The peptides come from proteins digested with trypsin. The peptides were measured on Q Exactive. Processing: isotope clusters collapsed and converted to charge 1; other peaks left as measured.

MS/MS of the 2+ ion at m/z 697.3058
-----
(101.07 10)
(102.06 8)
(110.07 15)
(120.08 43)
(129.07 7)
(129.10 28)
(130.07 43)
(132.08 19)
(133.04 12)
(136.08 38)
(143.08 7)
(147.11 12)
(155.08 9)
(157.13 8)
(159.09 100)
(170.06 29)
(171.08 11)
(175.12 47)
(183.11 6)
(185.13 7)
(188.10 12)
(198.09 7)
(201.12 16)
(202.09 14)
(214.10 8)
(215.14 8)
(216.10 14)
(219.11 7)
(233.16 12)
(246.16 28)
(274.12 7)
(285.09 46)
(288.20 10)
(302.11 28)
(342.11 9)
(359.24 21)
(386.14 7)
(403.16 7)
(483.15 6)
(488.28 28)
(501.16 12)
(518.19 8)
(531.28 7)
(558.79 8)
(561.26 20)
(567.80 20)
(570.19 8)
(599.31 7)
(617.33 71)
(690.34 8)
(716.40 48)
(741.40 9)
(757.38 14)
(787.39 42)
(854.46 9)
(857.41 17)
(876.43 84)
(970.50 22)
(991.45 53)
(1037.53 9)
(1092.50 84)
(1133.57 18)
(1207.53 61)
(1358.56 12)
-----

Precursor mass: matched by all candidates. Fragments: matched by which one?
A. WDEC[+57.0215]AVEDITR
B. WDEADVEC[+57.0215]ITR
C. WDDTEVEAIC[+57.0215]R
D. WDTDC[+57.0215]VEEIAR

Option D, WDTDC[+57.0215]VEEIAR. How many b and y ions does each candidate match? 4 for A, 4 for B, 6 for C and 13 for D.

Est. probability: 99%
Interpreted peaks: 159.09 -> immonium W, 876.43 -> y(7), 1092.50 -> y(9), 617.33 -> y(5), 1207.53 -> y(10), 991.45 -> y(8), 716.40 -> y(6), 175.12 -> y(1), 488.28 -> y(4), 246.16 -> y(2), 302.11 -> b(2), 359.24 -> y(3), 133.04 -> immonium C(cam), 157.13 -> int IA-CO, 102.06 -> immonium E, 518.19 -> b(4), 599.31 -> y(5)-H2O, 185.13 -> int IA, 403.16 -> b(3), 274.12 -> a(2)